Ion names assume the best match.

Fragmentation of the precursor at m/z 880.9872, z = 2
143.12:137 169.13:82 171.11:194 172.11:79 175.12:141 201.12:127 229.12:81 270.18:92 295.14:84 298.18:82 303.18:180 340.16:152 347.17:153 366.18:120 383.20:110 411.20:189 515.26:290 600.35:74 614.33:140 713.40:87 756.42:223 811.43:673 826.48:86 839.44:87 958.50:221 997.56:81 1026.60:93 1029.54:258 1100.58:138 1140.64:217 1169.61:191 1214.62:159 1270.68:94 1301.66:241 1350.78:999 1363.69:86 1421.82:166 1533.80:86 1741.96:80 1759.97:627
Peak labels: y1 at 175.12 | y3 at 303.18 | b5 at 340.16 | a6 at 383.20 | b6 at 411.20 | y5 at 515.26 | y6 at 614.33 | y7 at 713.40 | y8 at 826.48 | y10 at 1026.60 | y12 at 1140.64 | y14 at 1350.78 | y15 at 1421.82
Candidates, best first:
#1 GGPGAAPLGGSLLVVPDAGR (prob. 0.99)
Modifications: none; Formula: C77H129N23O24; Precursor error: +1.0 ppm; Matched intensity: 39%; Backbone bonds with an ion: 10 of 19; Source protein: L-arabinolactonase (araB2, A0ABY3ZB73); Residues: 257-276; Residues the ladder does not order: G1-A5, P7-L8, S11-L12, P16-D17, A18-G19

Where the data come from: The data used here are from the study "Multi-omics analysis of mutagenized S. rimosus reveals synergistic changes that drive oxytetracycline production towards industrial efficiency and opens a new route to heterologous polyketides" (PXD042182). This one is from Streptomyces rimosus subsp. rimosus. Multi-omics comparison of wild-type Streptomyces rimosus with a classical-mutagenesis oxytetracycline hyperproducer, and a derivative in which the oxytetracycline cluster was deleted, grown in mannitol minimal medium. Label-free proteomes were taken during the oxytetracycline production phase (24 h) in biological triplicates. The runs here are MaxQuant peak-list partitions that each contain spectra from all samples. Conditions of this sample: material: cells. Proteins were digested with trypsin. Source instrument: Q Exactive HF. Peaks come from MaxQuant's processed lists, in which most multiply charged fragments are given as 1+.